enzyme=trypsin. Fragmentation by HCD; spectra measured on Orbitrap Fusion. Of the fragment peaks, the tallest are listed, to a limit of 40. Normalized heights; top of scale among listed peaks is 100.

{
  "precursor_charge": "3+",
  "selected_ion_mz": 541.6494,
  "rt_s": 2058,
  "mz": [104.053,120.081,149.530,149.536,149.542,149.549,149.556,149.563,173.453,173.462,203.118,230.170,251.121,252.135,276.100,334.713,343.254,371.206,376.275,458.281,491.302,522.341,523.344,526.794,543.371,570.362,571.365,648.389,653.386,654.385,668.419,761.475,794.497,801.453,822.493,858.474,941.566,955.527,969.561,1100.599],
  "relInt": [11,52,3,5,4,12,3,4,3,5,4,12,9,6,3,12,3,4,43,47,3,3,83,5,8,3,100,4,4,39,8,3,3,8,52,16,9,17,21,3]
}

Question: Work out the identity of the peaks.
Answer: 376.275 = y1 +K(+229.16), 523.344 = y2 +F, 654.385 = y3 +M, 801.453 = y4 +F, 858.474 = y5 +G, 955.527 = y6 +P, 526.794 = y7++ +P, 343.254 = b1 +(+229.16)-L, 458.281 = b2 +D, 571.365 = b3 +L, 668.419 = b4 +P, 822.493 = b6 +PG, 969.561 = b7 +F, 1100.599 = b8 +M, 543.371 = a3, 794.497 = a6, 941.566 = a7, 252.135 = internal PPG, 104.053 = imm(M), 120.081 = imm(F), 230.170 = tag ion

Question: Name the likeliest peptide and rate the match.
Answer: (+229.16)-LDLPPGFMFK(+229.16) (confidence 99%)

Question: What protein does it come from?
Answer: Myc box-dependent-interacting protein 1 (BIN1, O00499), residues 515 to 524.